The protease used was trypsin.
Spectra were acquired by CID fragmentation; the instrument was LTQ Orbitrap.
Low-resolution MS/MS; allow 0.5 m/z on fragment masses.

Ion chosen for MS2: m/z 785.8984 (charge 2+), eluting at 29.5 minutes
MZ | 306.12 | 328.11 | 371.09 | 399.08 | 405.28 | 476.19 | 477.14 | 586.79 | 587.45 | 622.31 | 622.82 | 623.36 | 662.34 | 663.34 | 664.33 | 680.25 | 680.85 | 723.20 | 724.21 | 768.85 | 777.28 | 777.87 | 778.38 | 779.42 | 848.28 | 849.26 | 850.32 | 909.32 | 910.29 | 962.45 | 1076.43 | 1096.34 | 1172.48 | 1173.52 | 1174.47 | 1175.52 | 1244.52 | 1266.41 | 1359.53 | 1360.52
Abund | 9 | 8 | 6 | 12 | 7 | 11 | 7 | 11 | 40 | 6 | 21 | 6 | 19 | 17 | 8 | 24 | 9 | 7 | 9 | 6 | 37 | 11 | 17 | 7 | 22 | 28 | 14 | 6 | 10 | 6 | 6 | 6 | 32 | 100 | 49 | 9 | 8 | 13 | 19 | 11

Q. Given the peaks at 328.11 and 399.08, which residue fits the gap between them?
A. Between the peaks lies a gap of 70.97, matching alanine (A), for which the residue mass is 71.04.

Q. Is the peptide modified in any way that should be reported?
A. Nope.

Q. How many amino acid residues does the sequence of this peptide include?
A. It contains 15 residues.

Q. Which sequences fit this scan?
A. LVDAPNLADGEAVMR
Confidence in the match: firm

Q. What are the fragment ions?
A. 306.12: y2 | 328.11: b3 | 371.09: a4 | 399.08: b4 | 405.28: y3 | 476.19: y4 | 586.79: y11^2 | 622.31: y12^2 | 662.34: y6 | 680.25: y13^2 | 723.20: b7 | 777.28: y7 | 848.28: y8 | 909.32: b9 | 1172.48: y11

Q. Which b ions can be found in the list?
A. b3, b4, b7 and b9.

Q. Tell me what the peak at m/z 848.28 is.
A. m/z 848.28: y8, the last 8 residues (ADGEAVMR), charge 1+.